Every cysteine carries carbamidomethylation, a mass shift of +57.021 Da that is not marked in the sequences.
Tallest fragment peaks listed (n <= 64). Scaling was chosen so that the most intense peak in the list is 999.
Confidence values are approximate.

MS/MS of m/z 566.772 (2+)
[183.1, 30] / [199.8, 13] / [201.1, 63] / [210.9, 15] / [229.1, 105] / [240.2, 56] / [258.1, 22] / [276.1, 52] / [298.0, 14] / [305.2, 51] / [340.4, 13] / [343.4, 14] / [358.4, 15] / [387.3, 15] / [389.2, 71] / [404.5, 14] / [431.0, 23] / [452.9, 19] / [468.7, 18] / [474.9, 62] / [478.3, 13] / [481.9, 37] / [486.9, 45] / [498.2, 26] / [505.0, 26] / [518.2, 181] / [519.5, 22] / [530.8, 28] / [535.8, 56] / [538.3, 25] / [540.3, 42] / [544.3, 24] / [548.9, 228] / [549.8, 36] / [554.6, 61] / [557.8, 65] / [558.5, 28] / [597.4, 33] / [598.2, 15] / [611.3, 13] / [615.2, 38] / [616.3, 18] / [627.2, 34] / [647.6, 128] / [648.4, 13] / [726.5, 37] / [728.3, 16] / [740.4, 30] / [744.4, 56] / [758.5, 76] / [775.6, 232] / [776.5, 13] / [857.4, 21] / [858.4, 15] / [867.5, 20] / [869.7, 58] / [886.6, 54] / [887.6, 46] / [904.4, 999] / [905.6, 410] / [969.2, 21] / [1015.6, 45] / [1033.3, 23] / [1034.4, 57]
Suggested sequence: VEEQEEIEK
Probability correct: 0.99
Also possible: n/a
Calculated mass: 1131.5295 Da
Cleavages seen: 5 of 8
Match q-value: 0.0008
Order taken from the database: V1-E2, Q4-E5, E8-K9
Annotation: 201.1 a2; 229.1 b2; 258.1 y2-H2O; 276.1 y2; 389.2 y3; 518.2 y4; 557.8 p-H2O(2+); 615.2 b5; 616.3 b5 13C; 744.4 b6; 775.6 y6; 776.5 y6 13C; 857.4 b7; 904.4 y7; 905.6 y7 13C

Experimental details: The sample analysed here came from Arabidopsis thaliana. Proteolytic enzyme: trypsin. MS used: LTQ Orbitrap. Low-resolution MS/MS; allow 0.5 m/z on fragment masses.